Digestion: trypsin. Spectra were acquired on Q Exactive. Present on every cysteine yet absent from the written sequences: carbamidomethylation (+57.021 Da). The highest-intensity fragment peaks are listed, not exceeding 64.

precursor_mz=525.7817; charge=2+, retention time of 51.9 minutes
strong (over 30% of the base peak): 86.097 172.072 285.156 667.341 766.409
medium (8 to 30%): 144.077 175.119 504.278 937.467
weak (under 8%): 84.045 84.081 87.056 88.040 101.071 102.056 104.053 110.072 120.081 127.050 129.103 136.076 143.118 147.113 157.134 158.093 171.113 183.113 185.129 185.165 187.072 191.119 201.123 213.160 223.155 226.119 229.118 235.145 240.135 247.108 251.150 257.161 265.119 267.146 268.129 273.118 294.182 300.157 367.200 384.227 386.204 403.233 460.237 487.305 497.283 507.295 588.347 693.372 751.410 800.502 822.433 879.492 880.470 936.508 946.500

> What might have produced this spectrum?
1. NGIVYTLDR [99%]

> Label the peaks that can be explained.
y1 +R at 175.119, y3 +LD at 403.233, y4 +T at 504.278, y5 +Y at 667.341, y6 +V at 766.409, y7 +I at 879.492, y8 +G at 936.508, b2 +NG at 172.072, b3 +I at 285.156, b4 +V at 384.227, y1-NH3 at 158.093, y2-NH3 at 273.118, y3-NH3 at 386.204, b3-H2O at 267.146, b3-NH3 at 268.129, b4-NH3 at 367.200, a1 at 87.056, a2 at 144.077, a3 at 257.161, int GI-CO at 143.118, int GI at 171.113, int IV-CO at 185.165, int LD-CO at 201.123, int IV at 213.160, int LD at 229.118, int YT-H2O at 247.108, int YT at 265.119, imm(L/I) at 86.097, imm(D) at 88.040, imm(Y) at 136.076

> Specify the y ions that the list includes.
y1, y3, y4, y5, y6, y7 and y8.

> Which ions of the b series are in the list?
b2, b3 and b4.